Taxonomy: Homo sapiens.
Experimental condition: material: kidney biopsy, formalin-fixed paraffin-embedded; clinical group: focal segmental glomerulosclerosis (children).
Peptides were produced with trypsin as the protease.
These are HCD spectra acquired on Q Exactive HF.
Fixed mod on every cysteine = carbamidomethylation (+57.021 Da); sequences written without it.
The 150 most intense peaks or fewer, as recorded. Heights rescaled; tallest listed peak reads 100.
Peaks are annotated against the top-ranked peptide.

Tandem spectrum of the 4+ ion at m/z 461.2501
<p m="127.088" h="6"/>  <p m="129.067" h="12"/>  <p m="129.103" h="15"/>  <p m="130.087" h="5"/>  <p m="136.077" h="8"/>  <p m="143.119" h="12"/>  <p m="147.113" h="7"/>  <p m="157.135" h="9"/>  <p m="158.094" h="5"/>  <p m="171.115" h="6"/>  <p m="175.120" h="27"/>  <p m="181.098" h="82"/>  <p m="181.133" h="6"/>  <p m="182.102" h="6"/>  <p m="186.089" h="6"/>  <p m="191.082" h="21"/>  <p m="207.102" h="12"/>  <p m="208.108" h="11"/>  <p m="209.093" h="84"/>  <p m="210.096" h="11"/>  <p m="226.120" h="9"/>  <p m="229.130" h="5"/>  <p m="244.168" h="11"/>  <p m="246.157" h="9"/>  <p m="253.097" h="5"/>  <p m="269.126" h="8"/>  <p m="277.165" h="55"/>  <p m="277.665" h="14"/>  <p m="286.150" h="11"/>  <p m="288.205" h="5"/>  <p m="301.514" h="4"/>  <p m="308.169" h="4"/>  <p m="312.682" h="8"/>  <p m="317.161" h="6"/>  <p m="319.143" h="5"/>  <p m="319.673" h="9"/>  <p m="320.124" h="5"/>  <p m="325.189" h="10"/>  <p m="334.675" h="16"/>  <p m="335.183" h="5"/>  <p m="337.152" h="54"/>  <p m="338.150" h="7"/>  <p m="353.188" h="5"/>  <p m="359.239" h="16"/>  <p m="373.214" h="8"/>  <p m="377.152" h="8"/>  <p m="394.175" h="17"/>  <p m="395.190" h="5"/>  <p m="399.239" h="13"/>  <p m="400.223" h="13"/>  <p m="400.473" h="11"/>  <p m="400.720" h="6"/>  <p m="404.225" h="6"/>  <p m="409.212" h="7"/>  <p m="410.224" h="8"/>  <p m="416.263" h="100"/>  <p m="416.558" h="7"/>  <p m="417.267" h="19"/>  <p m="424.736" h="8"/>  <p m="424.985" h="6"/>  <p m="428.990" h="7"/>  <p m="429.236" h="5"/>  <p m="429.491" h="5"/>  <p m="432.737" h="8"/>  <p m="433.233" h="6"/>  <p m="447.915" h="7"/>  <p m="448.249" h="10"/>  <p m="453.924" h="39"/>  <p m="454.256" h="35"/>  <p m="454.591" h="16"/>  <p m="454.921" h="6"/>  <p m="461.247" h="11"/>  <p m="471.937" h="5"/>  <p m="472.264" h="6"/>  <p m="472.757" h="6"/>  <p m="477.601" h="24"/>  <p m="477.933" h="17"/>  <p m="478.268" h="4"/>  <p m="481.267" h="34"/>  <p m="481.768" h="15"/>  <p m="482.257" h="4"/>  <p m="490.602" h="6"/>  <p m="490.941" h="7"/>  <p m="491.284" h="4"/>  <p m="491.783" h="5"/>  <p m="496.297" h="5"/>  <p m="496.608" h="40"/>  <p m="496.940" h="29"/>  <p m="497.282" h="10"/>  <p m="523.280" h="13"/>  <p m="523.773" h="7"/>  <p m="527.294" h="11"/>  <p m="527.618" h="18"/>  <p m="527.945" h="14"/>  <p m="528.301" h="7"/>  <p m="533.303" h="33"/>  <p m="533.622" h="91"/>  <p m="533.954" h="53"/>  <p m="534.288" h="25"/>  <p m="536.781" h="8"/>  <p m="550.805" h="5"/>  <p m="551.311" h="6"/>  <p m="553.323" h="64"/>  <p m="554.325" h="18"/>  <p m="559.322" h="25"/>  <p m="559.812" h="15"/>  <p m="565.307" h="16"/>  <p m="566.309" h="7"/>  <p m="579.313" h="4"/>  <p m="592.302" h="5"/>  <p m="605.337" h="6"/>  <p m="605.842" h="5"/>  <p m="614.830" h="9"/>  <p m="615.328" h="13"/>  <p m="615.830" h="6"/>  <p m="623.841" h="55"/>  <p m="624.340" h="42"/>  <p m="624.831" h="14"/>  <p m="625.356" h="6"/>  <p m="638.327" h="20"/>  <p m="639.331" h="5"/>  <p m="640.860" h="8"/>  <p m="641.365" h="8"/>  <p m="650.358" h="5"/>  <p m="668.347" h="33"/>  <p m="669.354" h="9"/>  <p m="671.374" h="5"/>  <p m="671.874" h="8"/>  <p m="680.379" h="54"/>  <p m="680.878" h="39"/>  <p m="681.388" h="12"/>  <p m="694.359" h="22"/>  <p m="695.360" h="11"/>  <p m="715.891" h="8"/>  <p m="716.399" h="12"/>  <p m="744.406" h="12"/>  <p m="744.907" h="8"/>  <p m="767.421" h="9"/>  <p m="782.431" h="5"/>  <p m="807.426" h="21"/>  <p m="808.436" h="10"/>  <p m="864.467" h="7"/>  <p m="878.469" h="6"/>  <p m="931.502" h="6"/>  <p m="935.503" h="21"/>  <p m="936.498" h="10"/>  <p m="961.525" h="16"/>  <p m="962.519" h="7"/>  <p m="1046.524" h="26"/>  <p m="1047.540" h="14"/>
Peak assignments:
129.067 internal GA
143.119 internal GL-CO
158.094 y(1)-NH3
171.115 internal GL
175.120 y(1)
186.089 internal QG
209.093 b(2)-H2O
210.096 b(2)-H2O isotope
226.120 internal PQ
229.130 y(2)-NH3
246.157 y(2)
277.165 y(5)++
277.665 y(5)++ isotope
286.150 internal ER
334.675 y(6)++
337.152 b(3)-H2O
359.239 y(3)
373.214 y(10)+++
394.175 b(4)-H2O
399.239 y(4)-NH3
409.212 internal PPVD
416.263 y(4)
417.267 y(4) isotope
428.990 y(16)++++
429.236 y(16)++++ isotope
429.491 y(16)++++ 2nd isotope
432.737 y(8)++
453.924 y(12)+++
454.256 y(12)+++ isotope
454.591 y(12)+++ 2nd isotope
454.921 y(12)+++ 3rd isotope
461.247 precursor++++
472.264 y(9)-H2O++
472.757 y(9)-NH3++
477.601 y(13)+++
477.933 y(13)+++ isotope
478.268 y(13)+++ 2nd isotope
481.267 y(9)++
481.768 y(9)++ isotope
496.608 y(14)+++
496.940 y(14)+++ isotope
550.805 y(10)-NH3++
551.311 y(10)-NH3++ isotope
553.323 y(5)
554.325 y(5) isotope
559.322 y(10)++
579.313 b(11)-NH3++
614.830 y(11)-H2O++
615.328 y(11)-NH3++
615.830 y(11)-NH3++ isotope
623.841 y(11)++
624.340 y(11)++ isotope
668.347 y(6)
669.354 y(6) isotope
671.374 y(12)-H2O++
671.874 y(12)-NH3++
680.379 y(12)++
680.878 y(12)++ isotope
715.891 y(13)++
744.406 y(14)++
744.907 y(14)++ isotope
767.421 y(7)
864.467 y(8)
961.525 y(9)
Sequence: EPQGALERPPVDHGLAR 99%
Mods: none
Calculated monoisotopic mass: 1840.9544 Da
Matched intensity: 56%
Bonds covered: 15 of 16
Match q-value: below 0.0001
Protein: 2-oxoadipate dehydrogenase complex component E1 (DHTKD1, Q96HY7)
Taxon: Homo sapiens